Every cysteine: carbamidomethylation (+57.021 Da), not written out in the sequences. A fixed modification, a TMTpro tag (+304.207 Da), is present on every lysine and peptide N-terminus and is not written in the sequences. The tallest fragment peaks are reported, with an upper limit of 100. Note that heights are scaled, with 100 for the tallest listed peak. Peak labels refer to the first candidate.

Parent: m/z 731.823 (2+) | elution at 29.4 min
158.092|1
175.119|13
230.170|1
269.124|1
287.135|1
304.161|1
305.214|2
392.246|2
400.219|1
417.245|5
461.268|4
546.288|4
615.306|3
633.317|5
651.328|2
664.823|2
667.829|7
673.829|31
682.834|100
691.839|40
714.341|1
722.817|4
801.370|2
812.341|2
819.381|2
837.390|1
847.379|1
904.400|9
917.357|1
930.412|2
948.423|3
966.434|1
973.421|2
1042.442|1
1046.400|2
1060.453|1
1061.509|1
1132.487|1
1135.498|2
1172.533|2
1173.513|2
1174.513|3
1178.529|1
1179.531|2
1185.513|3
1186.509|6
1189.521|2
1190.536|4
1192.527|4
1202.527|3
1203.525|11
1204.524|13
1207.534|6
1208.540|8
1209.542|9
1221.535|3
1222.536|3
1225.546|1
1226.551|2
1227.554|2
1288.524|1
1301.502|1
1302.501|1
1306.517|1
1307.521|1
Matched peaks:
175.119	y(1)
304.161	y(2)
417.245	y(3)
546.288	y(4)
847.379	y(7)
904.400	y(8)
392.246	b(1)
917.357	b(6)
1046.400	b(7)
1288.524	b(9)
158.092	y(1)-NH3
287.135	y(2)-NH3
400.219	y(3)-NH3
714.341	y(6)-H2O
973.421	y(9)-H3PO4
461.268	b(2)-H3PO4
633.317	b(4)-H3PO4
819.381	b(6)-H3PO4
948.423	b(7)-H3PO4
1061.509	b(8)-H3PO4
682.834	prec-H3PO4 2+
722.817	prec-H2O 2+
305.214	intact tag
Interpretation: SS[+79.9663]GDGEELER
ID confidence: 98%
Modified residues: phosphorylation on S2
Elemental formula: C49[13C]7H93N14[15N]2O27P
Theoretical neutral mass: 1461.6309 Da
Source protein: UDP-sugar transporter protein SLC35A5 (SLC35A5, Q9BS91)
Residues: 401-410
Order not shown by the fragments: D4-E6

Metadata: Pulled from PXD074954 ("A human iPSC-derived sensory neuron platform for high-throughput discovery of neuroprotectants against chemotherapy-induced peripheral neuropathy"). The sample comes from Homo sapiens. The study builds a human iPSC-derived sensory neuron model of paclitaxel-induced axon degeneration and screens kinase inhibitors for neuroprotection, identifying STE20 kinases (MAP4K4, MINK1, TNIK) as targets. This dataset holds the 24 high-pH reversed-phase fractions of one TMTpro 18plex phosphoproteome multiplex, in which the compared conditions are mixed within each run. The sample: run type: fraction series; extract: Fe-NTA phosphopeptide enrichment; fraction: 5. Digestion of the proteins employed trypsin. Note that the data were acquired on Orbitrap Ascend with HCD fragmentation.